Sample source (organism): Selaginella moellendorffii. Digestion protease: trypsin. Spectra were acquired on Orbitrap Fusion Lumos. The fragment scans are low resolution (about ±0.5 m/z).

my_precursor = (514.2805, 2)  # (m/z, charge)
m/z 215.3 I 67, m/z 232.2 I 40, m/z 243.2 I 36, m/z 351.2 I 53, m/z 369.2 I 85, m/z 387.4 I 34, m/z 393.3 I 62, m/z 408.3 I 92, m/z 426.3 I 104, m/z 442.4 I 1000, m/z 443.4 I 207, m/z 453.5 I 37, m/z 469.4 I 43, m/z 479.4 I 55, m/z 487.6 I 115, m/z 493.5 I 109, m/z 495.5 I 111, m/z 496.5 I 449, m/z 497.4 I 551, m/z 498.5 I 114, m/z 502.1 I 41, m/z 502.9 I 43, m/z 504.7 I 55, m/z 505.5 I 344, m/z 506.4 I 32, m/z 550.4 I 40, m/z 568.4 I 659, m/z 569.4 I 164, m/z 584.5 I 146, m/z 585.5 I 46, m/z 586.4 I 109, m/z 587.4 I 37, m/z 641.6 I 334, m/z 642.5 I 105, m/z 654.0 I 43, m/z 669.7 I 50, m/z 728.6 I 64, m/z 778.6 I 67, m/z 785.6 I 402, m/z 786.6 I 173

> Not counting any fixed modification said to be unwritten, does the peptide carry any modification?
Negative.

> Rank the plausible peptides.
EIGSGAAPLGR 0.99

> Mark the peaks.
- y2, 232.2
- b2, 243.2
- b4-H2O, 369.2
- b4, 387.4
- y9^2, 393.3
- b5-H2O, 426.3
- y4, 442.4
- y4 13C, 443.4
- y5-H2O, 495.5
- b6-H2O, 497.4
- b6-H2O 13C, 498.5
- precursor-H2O^2, 505.5
- b7-H2O, 568.4
- b7-H2O 13C, 569.4
- y6, 584.5
- y6 13C, 585.5
- b7, 586.4
- b7 13C, 587.4
- y7, 641.6
- y7 13C, 642.5
- y8, 728.6
- b9-H2O, 778.6
- y9, 785.6
- y9 13C, 786.6

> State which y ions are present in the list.
y2, y4, y6, y7, y8 and y9.

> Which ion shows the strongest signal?
You are looking at y4 at m/z 442.4, which corresponds to the last 4 residues (PLGR), charge 1+.